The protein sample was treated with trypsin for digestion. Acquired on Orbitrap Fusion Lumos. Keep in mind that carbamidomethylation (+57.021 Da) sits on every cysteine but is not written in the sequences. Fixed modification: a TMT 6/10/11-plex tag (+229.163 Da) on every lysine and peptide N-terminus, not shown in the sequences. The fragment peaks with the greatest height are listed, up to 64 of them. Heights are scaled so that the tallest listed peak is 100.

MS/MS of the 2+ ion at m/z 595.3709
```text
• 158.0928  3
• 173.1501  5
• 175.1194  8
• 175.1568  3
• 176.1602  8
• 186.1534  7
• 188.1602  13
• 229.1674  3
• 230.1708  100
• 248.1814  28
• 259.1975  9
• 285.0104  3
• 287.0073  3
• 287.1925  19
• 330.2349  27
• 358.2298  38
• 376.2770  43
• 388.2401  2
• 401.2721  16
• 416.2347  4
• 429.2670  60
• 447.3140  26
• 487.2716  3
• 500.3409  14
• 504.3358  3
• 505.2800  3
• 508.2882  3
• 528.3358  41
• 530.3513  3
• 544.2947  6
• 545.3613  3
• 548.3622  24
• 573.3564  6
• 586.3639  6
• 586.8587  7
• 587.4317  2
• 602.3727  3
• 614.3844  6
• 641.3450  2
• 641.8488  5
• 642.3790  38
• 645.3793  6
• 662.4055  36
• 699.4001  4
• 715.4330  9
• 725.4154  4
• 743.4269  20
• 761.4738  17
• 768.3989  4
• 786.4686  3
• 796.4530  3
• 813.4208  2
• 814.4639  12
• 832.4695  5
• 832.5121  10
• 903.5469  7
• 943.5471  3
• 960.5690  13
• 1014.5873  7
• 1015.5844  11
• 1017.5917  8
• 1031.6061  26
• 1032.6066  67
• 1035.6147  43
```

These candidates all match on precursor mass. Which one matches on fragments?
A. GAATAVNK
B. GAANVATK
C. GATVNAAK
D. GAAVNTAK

Answer: D, GAAVNTAK. b and y ions matched to peaks: 8 for A, 10 for B, 8 for C and 14 for D.

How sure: 99%
Peak identities:
* 376.2770 = y1
* 447.3140 = y2
* 548.3622 = y3
* 662.4055 = y4
* 761.4738 = y5
* 832.5121 = y6
* 903.5469 = y7
* 287.1925 = b1
* 358.2298 = b2
* 429.2670 = b3
* 528.3358 = b4
* 642.3790 = b5
* 743.4269 = b6
* 814.4639 = b7
* 530.3513 = y3-H2O
* 645.3793 = y4-NH3
* 725.4154 = b6-H2O
* 796.4530 = b7-H2O
* 259.1975 = a1
* 330.2349 = a2
* 401.2721 = a3
* 500.3409 = a4
* 614.3844 = a5
* 715.4330 = a6
* 786.4686 = a7
* 586.3639 = parent-H2O^2+
* 586.8587 = parent-NH3^2+
* 230.1708 = cleaved tag